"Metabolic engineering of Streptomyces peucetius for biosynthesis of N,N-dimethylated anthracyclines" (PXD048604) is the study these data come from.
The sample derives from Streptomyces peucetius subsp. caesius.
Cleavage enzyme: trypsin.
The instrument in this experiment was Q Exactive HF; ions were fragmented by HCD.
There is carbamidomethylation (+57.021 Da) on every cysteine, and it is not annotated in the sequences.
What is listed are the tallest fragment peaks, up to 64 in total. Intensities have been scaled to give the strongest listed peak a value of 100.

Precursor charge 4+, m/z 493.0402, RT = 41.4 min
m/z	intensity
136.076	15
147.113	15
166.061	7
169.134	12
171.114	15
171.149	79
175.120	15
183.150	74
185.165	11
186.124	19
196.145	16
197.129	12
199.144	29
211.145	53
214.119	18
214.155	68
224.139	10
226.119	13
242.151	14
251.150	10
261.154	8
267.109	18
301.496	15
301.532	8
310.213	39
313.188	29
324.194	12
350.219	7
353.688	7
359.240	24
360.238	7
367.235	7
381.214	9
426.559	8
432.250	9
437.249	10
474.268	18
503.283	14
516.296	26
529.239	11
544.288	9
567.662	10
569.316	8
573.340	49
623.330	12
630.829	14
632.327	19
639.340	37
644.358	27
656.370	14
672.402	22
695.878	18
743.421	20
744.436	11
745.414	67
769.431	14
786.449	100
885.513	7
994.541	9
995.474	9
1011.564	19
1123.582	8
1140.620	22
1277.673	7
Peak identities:
y1+ +K: 147.11
y2+ +N: 261.15
y10+: 1011.56
y11+ +E: 1140.62
y12+ +H: 1277.67
y12++: 639.34
y12+++: 426.56
y13++ +I: 695.88
y14++ +V: 745.41
b2+ +LG: 171.11
b4+ +VP: 367.24
y10-NH3+: 994.54
y11-NH3+: 1123.58
y12-NH3++: 630.83
Call: LGVPIVIHEANARPGLANK (0.99)
Modifications: none; Explained intensity: 19%; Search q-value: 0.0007; From protein: UDP-N-acetylglucosamine--N-acetylmuramyl-(pentapeptide) pyrophosphoryl-undecaprenol N-acetylglucosamine transferase (murG, A0ABY6I3R8); Location: 114-132; Neutral mass: 1968.132 Da; Order not fixed by the main ion series: L1-G2, V3-P4, A10-A17